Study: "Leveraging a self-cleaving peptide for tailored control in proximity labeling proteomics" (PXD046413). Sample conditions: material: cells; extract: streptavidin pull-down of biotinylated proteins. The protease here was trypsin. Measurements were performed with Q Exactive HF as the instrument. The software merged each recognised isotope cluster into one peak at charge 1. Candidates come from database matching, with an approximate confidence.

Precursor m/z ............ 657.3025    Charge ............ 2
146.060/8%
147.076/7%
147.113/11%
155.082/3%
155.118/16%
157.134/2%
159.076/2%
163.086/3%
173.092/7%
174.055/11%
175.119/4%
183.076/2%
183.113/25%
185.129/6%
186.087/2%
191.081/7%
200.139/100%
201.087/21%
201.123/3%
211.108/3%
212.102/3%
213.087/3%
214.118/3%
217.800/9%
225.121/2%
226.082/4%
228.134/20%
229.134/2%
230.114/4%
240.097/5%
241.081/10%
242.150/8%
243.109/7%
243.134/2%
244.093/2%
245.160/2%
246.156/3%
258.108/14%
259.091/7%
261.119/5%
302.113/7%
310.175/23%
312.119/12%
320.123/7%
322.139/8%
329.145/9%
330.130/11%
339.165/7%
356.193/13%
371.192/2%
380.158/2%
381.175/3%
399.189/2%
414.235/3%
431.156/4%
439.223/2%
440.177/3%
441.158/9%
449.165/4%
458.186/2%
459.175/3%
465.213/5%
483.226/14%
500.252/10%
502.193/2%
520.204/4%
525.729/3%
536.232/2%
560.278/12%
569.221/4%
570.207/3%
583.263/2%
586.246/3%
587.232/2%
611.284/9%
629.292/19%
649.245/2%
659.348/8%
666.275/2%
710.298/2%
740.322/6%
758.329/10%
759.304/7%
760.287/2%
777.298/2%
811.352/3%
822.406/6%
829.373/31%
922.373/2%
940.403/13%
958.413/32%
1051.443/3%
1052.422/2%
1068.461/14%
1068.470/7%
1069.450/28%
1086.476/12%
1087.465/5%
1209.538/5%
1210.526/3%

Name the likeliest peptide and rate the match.
NLQEAEEW[Trp->Kynurenin]YK, probability 0.90

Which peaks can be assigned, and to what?
y1 147.11
y2 310.18
y3 500.25
y4 629.29
y5 758.33
y6 829.37
y7 958.41
y8 1086.48
b2 228.13
b3 356.19
y3-NH3 483.23
y4-H2O 611.28
y5-H2O 740.32
y6-H2O 811.35
y7-H2O 940.40
y8-H2O 1068.46
y8-NH3 1069.45
b2-NH3 211.11
b3-NH3 339.17
a2 200.14
internal-EA-CO 173.09
internal-EA-H2O 183.08
internal-EA 201.09
internal-QE-CO 230.11
internal-QE-H2O 240.10
internal-EE-H2O 241.08
internal-LQ 242.15
internal-QE 258.11
internal-EE 259.09
internal-EW[Trp->Kynurenin]-H2O 302.11
internal-EAE-H2O 312.12
internal-EW[Trp->Kynurenin] 320.12
internal-QEA 329.15
internal-EAE 330.13
internal-LQE 371.19
internal-EEW[Trp->Kynurenin]-H2O 431.16
internal-EEW[Trp->Kynurenin] 449.17
internal-QEAE 458.19
internal-EAEE 459.18
internal-AEEW[Trp->Kynurenin] 520.20

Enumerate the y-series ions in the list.
y1, y2, y3, y4, y5, y6, y7 and y8.

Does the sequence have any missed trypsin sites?
There are none.

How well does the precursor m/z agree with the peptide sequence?
Expected m/z 657.3040; deviation -2.4 ppm.

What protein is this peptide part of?
Vimentin (VIM, P08670), residues 283 to 292; number of other genes with the same peptide: 1.